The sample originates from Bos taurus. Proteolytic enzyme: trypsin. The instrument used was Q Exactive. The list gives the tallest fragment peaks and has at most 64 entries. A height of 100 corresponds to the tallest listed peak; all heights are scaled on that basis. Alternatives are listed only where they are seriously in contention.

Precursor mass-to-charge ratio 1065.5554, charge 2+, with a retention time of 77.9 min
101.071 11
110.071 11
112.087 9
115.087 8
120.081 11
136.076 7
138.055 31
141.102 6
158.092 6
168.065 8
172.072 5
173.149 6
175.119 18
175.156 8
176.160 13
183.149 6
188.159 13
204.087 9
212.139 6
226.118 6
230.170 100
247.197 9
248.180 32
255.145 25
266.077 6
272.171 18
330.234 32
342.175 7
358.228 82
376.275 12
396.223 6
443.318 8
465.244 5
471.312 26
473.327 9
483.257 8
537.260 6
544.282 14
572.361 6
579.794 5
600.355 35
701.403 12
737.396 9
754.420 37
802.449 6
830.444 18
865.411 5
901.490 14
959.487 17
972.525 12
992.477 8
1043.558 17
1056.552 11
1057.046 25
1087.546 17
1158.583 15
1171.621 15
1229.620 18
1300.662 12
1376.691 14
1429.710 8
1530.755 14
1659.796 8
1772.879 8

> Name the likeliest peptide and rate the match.
[TMT6plex]-QLETEEQAAFPLGGASPR (0.99)

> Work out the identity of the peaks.
101.071  imm Q
112.087  imm R-NH3
120.081  imm F
158.092  y1-NH3
175.119  y1
230.170  cleaved tag
255.145  y2-NH3
272.171  y2
330.234  a1
342.175  y3-NH3
358.228  b1
396.223  int PLGGA
443.318  a2
471.312  b2
483.257  int PLGGAS
544.282  y6
572.361  a3
600.355  b3
701.403  b4
737.396  y8-NH3
754.420  y8
802.449  a5
830.444  b5
901.490  y9
959.487  b6
972.525  y10
1043.558  y11
1056.552  parent-H2O(2+)
1057.046  parent-NH3(2+)
1087.546  b7
1158.583  b8
1171.621  y12
1229.620  b9
1300.662  y13
1376.691  b10
1429.710  y14
1530.755  y15
1659.796  y16
1772.879  y17

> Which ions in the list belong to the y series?
y1, y2, y6, y8, y9, y10, y11, y12, y13, y14, y15, y16 and y17.